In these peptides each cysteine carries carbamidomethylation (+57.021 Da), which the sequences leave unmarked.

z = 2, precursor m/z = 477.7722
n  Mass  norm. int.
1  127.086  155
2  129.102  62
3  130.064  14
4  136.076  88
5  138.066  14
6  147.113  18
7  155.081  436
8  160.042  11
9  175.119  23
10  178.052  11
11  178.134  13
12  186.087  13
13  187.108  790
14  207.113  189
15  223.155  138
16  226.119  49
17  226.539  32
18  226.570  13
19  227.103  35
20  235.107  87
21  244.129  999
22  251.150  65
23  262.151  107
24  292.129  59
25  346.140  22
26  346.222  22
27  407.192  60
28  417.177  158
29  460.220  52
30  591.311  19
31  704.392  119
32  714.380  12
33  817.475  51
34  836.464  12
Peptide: HIIITDSR
Estimated probability: 0.99
Modifications: none | Chemical formula: C41H71N13O13 | Calculated monoisotopic mass: 953.5294 Da | Precursor error: +0.4 ppm | Share of listed intensity explained: 14% | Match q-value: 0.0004 | From protein: Aminopeptidase P family protein (CBS1_09780, A0ABX5QV13) | Location: 56-63 | Protein's organism: Fervidobacterium changbaicum | Precursor neutral mass: 953.530 Da | Order not shown by the fragments: I4-D6
Assigned peaks:
mz,ion
223.155,a2
704.392,y6
262.151,y2
251.150,b2
817.475,y7
175.119,y1
346.222,b3-H2O
591.311,y5

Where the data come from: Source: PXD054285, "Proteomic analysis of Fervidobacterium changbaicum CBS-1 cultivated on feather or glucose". This one is from Fervidobacterium changbaicum. Experimental condition: strain: CBS-1; genome: CP026721. Digestion was done with trypsin. Run on Orbitrap Exploris 480.